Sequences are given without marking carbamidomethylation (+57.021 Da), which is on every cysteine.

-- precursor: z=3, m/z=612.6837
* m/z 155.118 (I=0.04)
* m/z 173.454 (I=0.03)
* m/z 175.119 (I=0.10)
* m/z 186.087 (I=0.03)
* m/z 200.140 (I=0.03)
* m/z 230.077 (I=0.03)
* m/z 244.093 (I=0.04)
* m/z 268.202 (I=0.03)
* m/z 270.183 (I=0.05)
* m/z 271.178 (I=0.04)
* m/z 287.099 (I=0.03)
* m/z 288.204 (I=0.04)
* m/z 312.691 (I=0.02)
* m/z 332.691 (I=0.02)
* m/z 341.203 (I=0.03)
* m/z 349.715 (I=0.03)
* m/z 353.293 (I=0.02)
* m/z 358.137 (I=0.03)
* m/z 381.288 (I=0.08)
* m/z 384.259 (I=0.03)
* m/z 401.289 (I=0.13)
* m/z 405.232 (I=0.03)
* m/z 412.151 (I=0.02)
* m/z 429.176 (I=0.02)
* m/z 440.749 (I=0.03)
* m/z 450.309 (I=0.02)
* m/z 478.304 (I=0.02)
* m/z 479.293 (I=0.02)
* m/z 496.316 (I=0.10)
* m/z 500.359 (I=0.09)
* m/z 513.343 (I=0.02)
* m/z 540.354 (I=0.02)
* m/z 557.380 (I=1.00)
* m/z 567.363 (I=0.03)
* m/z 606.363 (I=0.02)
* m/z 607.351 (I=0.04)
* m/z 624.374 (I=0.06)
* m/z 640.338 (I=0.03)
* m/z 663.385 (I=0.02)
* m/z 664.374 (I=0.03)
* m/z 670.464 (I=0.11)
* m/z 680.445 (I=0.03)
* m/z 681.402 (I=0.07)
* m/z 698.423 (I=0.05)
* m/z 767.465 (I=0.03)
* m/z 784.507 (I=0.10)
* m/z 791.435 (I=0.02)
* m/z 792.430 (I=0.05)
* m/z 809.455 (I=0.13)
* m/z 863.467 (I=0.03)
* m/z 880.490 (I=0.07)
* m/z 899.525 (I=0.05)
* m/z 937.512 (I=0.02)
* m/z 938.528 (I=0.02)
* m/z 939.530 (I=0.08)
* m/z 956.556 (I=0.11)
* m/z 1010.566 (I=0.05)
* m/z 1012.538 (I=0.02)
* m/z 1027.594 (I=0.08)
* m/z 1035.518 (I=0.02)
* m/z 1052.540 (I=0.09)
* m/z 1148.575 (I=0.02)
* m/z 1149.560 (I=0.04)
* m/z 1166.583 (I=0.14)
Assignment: (+26)-KLLDQGQAGDNIGVLLR - strong, 90%
Mods: an acetaldehyde adduct on the N-terminus
Monoisotopic mass: 1835.0265 Da
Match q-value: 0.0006
Source protein: Elongation factor Tu (tuf, Q8R603)
Location: 264-280
Neutral mass: 1835.029 Da
Peak assignments:
y5+	557.38
b11+	1166.58
y3+	401.29
b7+	809.46
y6+	670.46
y9+	956.56
y1+	175.12
b4+	496.32
y7+	784.51
y4+	500.36
b10+	1052.54
y9-NH3+	939.53
y10+	1027.59
b3+	381.29
b6+	681.40
b8+	880.49
b5+	624.37
y10-NH3+	1010.57
int. IGV	270.18
b7-NH3+	792.43
y2-NH3+	271.18
b1+	155.12
y2+	288.20
int. DQ	244.09
b11-NH3+	1149.56
b5-NH3+	607.35
int. DN	230.08
y3-NH3+	384.26
b6++	341.20
int. GDN	287.10
b6-NH3+	664.37
int. QG	186.09
int. AGDN	358.14
b2+	268.20
b7++	405.23
b8++	440.75
b8-NH3+	863.47
b12++	640.34
b9+	937.51
b10-NH3+	1035.52
b6-NH3++	332.69
b11-H2O+	1148.58
y5-NH3+	540.35
a3+	353.29
b5-H2O+	606.36
b5++	312.69
int. DQGQ	429.18
b6-H2O+	663.39
b4-NH3+	479.29
b4-H2O+	478.30

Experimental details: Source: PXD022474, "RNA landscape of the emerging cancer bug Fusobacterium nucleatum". Taxonomy: Fusobacterium nucleatum subsp. nucleatum ATCC 23726. Sample conditions: strain: ATCC 23726. Proteins were proteolysed with trypsin. Fragment spectra were generated by HCD and measured on Orbitrap Fusion.